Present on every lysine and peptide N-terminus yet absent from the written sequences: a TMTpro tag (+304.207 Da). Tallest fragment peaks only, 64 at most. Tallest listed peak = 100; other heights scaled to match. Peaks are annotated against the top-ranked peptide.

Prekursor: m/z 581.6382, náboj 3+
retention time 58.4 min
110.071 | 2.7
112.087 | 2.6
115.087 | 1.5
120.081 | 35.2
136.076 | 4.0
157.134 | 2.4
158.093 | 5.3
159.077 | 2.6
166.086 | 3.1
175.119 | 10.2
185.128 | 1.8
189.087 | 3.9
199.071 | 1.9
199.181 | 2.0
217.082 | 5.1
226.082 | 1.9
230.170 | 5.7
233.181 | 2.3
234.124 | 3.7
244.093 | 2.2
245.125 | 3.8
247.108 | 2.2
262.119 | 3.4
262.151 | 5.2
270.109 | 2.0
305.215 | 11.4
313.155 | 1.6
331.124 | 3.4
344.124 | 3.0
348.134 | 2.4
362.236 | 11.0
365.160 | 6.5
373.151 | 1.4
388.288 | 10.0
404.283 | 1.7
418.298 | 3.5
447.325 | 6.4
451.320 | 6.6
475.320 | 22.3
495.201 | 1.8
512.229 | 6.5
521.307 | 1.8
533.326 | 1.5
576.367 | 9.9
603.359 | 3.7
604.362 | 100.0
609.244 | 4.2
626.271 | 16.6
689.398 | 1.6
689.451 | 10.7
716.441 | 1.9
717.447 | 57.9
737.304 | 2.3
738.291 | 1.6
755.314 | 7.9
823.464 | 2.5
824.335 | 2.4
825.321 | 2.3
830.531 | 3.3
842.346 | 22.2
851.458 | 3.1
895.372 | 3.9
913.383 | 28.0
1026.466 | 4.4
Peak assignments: 175.119 -> y1 +R, 262.151 -> y2 +S, 365.160 -> y3 +C, 512.229 -> y4 +F, 626.271 -> y5 +N, 755.314 -> y6 +E, 842.346 -> y7 +S, 913.383 -> y8 +A, 1026.466 -> y9 +I, 362.236 -> b1 +G, 475.320 -> b2 +L, 604.362 -> b3 +E, 717.447 -> b4 +L, 830.531 -> b5 +I, 158.093 -> y1-NH3, 245.125 -> y2-NH3, 348.134 -> y3-NH3, 495.201 -> y4-NH3, 609.244 -> y5-NH3, 737.304 -> y6-H2O, 738.291 -> y6-NH3, 824.335 -> y7-H2O, 825.321 -> y7-NH3, 895.372 -> y8-H2O, 447.325 -> a2, 576.367 -> a3, 689.451 -> a4, 157.134 -> internal IA-CO, 159.077 -> internal AS, 185.128 -> internal IA, 189.087 -> internal SE-CO, 199.071 -> internal SE-H2O, 217.082 -> internal SE, 226.082 -> internal EN-H2O, 234.124 -> internal NF-CO, 244.093 -> internal EN, 262.119 -> internal NF, 331.124 -> internal SEN, 112.087 -> immonium R-NH3, 120.081 -> immonium F, 305.215 -> whole tag
Proposed sequence: GLELIASENFCSR (prob. 99%)
Monoisotopic mass: 1741.8994 Da | Matched intensity: 86% | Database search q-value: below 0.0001 | Protein match: Serine hydroxymethyltransferase, mitochondrial (SHMT2, P34897) | Location: 70-82 | Protein's organism: Homo sapiens | Order not fixed by the main ion series: none

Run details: The material is from Homo sapiens. Conditions of this sample: strain: LNCaP; material: nuclear lysate. enzyme=trypsin. Mass spectrometer: Orbitrap Exploris 480. Fragmentation method: HCD.